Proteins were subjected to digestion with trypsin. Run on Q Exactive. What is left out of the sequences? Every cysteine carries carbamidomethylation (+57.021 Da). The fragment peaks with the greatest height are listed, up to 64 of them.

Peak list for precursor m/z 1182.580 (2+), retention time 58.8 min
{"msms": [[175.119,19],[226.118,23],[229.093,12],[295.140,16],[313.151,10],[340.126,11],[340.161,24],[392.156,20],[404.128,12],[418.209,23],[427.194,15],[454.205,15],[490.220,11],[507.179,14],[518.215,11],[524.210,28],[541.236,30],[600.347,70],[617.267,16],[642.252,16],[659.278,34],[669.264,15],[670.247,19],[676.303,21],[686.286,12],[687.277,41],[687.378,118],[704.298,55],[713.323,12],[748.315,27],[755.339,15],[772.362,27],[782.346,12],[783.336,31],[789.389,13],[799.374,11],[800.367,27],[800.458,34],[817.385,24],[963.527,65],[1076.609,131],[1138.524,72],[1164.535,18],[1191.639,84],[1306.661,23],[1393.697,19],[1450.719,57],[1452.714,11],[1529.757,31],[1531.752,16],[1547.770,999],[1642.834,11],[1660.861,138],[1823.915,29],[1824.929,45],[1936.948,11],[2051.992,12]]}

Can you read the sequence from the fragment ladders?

From precursor m/z 1182.580 and charge 2+, the neutral mass comes to 2363.145 Da.

y ladder from the C-terminus, baseline water + proton = 19.018:
y1 175.119: +156.101 = R
y? 600.347: +425.228 = unidentified residues
y? 687.378: +87.031 = S
y? 800.458: +113.080 = L/I
y? 963.527: +163.069 = Y
y? 1076.609: +113.082 = L/I
y? 1191.639: +115.030 = D
y? 1306.661: +115.022 = D
y? 1393.697: +87.036 = S
y? 1450.719: +57.022 = G
y? 1547.770: +97.051 = P
y? 1660.861: +113.091 = L/I
y? 1823.915: +163.054 = Y
y? 2051.992: +228.077 = a gap (could be M + P, or N + N, in either order)
Last y ion to MH+: 312.16 = unidentified residues

b ions in order from the N-terminus, measured from a proton (1.007):
b? 313.151: +312.144 = unidentified residues
b? 427.194: +114.043 = N
b? 541.236: +114.042 = N
b? 704.298: +163.062 = Y
b? 817.385: +113.087 = L/I

These singly charged ions give only part of the sequence: <312.144>NNYLPGSDDLYLS<425.228>R. L is written for L/I.

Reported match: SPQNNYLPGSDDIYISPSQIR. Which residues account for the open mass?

SPQ weighs 312.143, for the gap of 312.144.
PSQI weighs 425.227, for the gap of 425.228.
The peptide's calculated mass is 2363.139 Da.

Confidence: 0.99
Peaks accounted for: y1 = 175.119 | internal PQ = 226.118 | internal NN = 229.093 | b3-H2O = 295.140 | b3 = 313.151 | internal PQN = 340.161 | internal NNY = 392.156 | b4 = 427.194 | internal PQNN = 454.205 | b5-NH3 = 524.210 | b5 = 541.236 | y5 = 600.347 | internal PQNNY = 617.267 | a6 = 676.303 | b6-H2O = 686.286 | b6-NH3 = 687.277 | y6 = 687.378 | b6 = 704.298 | a7 = 789.389 | b7-H2O = 799.374 | y7 = 800.458 | b7 = 817.385 | y8 = 963.527 | y9 = 1076.609 | y10 = 1191.639 | y11 = 1306.661 | y12 = 1393.697 | y13 = 1450.719 | y14-H2O = 1529.757 | y14 = 1547.770 | y15-H2O = 1642.834 | y15 = 1660.861 | y16 = 1823.915 | y16 13C = 1824.929 | y18 = 2051.992